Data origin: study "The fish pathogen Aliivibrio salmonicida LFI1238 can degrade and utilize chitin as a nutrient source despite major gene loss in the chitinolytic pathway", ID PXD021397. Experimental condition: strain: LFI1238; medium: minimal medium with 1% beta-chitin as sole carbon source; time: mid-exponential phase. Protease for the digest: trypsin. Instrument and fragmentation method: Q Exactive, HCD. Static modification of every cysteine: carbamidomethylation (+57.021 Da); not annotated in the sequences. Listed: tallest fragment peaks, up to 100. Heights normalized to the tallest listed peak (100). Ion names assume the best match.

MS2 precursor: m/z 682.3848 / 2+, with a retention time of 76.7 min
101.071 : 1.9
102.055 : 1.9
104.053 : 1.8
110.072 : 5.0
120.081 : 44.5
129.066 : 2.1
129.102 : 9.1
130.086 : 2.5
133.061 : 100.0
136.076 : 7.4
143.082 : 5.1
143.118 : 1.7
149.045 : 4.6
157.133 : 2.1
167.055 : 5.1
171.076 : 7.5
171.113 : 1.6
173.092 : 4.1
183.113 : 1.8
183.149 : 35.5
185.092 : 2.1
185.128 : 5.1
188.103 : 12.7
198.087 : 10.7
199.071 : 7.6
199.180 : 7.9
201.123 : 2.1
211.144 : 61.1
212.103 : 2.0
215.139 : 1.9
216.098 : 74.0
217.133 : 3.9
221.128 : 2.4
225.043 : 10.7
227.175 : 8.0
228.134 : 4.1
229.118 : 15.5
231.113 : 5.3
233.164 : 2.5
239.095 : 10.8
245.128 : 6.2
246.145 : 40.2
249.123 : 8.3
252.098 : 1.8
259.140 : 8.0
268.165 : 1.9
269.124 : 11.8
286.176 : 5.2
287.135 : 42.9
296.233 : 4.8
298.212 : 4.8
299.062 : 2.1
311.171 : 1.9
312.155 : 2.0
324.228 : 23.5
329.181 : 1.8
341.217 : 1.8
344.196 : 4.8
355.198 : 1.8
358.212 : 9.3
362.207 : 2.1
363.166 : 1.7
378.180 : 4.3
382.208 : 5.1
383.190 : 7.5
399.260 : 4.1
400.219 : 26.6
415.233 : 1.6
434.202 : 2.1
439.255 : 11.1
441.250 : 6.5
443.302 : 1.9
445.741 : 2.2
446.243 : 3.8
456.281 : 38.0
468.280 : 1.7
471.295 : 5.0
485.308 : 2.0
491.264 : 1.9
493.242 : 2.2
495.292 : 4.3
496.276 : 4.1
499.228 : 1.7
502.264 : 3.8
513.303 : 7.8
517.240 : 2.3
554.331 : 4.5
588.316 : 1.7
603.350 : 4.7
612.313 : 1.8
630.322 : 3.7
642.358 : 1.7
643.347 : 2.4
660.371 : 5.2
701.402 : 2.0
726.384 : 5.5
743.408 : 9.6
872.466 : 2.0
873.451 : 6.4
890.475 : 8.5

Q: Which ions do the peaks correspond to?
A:
- y1, 133.061
- y2, 246.145
- y4, 456.281
- y5, 603.350
- b2, 216.098
- b3, 287.135
- b4, 400.219
- b5, 513.303
- b6, 660.371
- y2-18, 228.134
- y2-17, 229.118
- y3-18, 341.217
- y4-17, 439.255
- b2-18, 198.087
- b2-17, 199.071
- b3-18, 269.124
- b4-18, 382.208
- b4-17, 383.190
- b5-18, 495.292
- b5-17, 496.276
- b6-18, 642.358
- b6-17, 643.347
- b7-18, 743.408
- b8-18, 890.475
- a2, 188.103
- a3, 259.140
- a5, 485.308
- int(AL-28), 157.133
- int(TA), 173.092
- int(PL-28), 183.149
- int(AL), 185.128
- int(LL-28), 199.180
- int(PL), 211.144
- int(FP-28), 217.133
- int(FT-28), 221.128
- int(LL), 227.175
- int(FT-18), 231.113
- int(FP), 245.128
- int(FT), 249.123
- int(TAL-18), 268.165
- int(TAL), 286.176
- int(ALL), 298.212
- int(PLI), 324.228
- int(LFT-18), 344.196
- int(FPL), 358.212
- int(LFT), 362.207
- int(TALL), 399.260
- int(FPLI), 471.295
- int(FTFP), 493.242
- imm(F), 120.081

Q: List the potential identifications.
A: NTALLFTFPLIN
Posterior probability: 0.99